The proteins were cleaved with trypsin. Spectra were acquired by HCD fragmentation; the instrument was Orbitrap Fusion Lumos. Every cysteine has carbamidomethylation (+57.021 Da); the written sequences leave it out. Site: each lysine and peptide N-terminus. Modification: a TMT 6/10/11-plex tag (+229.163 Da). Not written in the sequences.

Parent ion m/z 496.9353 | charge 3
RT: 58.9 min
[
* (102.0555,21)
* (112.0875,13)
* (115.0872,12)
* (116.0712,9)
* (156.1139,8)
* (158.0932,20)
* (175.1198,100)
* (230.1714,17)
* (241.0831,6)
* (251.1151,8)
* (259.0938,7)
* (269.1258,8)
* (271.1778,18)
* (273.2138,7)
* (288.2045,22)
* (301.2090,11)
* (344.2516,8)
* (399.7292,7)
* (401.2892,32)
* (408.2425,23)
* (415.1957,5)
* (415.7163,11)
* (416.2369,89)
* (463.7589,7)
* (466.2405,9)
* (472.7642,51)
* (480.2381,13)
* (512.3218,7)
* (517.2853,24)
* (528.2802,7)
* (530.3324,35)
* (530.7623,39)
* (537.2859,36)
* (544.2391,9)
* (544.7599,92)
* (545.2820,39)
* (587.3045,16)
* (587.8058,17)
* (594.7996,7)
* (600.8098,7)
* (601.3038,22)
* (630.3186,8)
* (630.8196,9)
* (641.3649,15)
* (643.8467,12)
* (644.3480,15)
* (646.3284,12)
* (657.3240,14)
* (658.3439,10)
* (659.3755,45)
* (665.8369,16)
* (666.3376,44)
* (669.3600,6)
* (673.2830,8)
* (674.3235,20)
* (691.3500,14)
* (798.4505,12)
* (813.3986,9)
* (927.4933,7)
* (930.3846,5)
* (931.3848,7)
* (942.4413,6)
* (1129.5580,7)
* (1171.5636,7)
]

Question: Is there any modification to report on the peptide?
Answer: No reportable modification.

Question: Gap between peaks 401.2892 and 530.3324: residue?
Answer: The gap equals 129.0432 and corresponds to glutamate (E), which has a residue mass of 129.0426.

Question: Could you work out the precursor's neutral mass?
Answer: That works out to 1487.784 Da: (m/z − 1.00728) × 3.

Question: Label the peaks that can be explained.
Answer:
y1 +R 175.1198
y2 +L 288.2045
y3 +I 401.2892
y4 +E 530.3324
y5 +E 659.3755
y6^2 +R 408.2425
y7^2 +E 472.7642
y8^2 +E 537.2859
y9^2 +D 594.7996
b1 +A 301.2090
b2 +D 416.2369
b3 +E 545.2820
b4 +E 674.3235
b5^2 +R 415.7163
b6^2 +E 480.2381
b7^2 +E 544.7599
b8^2 +I 601.3038
y1-NH3 158.0932
y2-NH3 271.1778
y4-H2O 512.3218
y5-H2O 641.3649
y6-NH3 798.4505
y6-NH3^2 399.7292
y7-NH3 927.4933
y7-H2O^2 463.7589
y8-H2O^2 528.2802
y9-NH3 1171.5636
b5-NH3 813.3986
b6-NH3 942.4413
a1 273.2138
a3 517.2853
a4 646.3284
internal-EE-H2O 241.0831
internal-EE 259.0938
internal-EER 415.1957
internal-EERE 544.2391
immonium E 102.0555
immonium R-NH3 112.0875
intact tag 230.1714

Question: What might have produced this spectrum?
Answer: ADEEREEILR
Probability: 0.99
Other candidates: -

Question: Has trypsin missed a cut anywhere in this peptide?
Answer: 1, namely after R5.

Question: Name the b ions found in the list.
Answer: b1, b2, b3, b4, b5, b6, b7 and b8.

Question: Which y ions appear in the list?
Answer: y1, y2, y3, y4, y5, y6, y7, y8 and y9.